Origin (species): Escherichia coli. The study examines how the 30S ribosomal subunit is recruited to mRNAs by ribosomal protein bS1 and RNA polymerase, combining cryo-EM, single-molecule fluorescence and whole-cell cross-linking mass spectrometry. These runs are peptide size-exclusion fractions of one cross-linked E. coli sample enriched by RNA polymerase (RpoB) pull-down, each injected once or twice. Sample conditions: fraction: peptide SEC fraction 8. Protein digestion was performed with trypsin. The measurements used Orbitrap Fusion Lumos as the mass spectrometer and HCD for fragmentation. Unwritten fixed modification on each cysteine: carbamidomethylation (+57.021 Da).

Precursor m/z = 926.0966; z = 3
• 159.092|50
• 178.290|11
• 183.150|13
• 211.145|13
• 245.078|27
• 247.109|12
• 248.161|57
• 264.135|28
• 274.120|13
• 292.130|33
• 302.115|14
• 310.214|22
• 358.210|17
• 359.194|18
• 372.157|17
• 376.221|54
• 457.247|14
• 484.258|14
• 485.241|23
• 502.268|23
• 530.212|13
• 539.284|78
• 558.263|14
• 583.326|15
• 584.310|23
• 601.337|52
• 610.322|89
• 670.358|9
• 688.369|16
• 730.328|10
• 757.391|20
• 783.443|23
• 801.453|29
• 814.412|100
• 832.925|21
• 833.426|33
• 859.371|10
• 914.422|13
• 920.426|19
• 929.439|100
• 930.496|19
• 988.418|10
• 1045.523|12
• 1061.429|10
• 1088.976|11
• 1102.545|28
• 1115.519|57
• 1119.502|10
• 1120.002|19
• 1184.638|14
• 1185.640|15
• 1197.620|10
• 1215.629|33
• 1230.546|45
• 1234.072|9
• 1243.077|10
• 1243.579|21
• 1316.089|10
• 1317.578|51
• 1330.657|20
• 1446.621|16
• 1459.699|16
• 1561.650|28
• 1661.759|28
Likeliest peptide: QYPIVSIEDGLDESDWDGFAYQTK
Confidence: confident, 99%
Other possibilities: none close
Matched intensity: 87%
Bond coverage: 20 of 23
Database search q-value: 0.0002
Protein match: Enolase (eno, P0A6Q1)
Position in protein: 283-306
Organism: Escherichia coli
Measured neutral mass: 2775.268 Da
Assigned peaks:
814.412  y7
929.439  y8
610.322  y5
539.284  y4
248.161  y2
1115.519  y9
376.221  y3
601.337  b5
1317.578  y11
159.092  imm. W
1230.546  y10
1215.629  b11
292.130  b2
801.453  b7
1661.759  b15
1102.545  b10
264.135  a2
1561.650  y13
245.078  ED internal
502.268  b4
584.310  b5-NH3
485.241  b4-NH3
783.443  b7-H2O
310.214  PIV internal
1243.579  y22 2+ M+1
1330.657  b12
757.391  y6
930.496  b8
920.426  precursor-NH3 3+
359.194  y3-NH3
358.210  y3-H2O
372.157  b3-NH3
1446.621  y12
1459.699  b13
688.369  b6
583.326  b5-H2O
302.115  DW internal
484.258  b4-H2O
558.263  y9 2+
274.120  b2-H2O
183.150  PI-CO internal
211.145  PI internal
1045.523  b9
1316.089  y23-NH3 2+
988.418  y17 2+
1243.077  y22 2+
1197.620  b11-H2O
670.358  b6-H2O
1234.072  y22-H2O 2+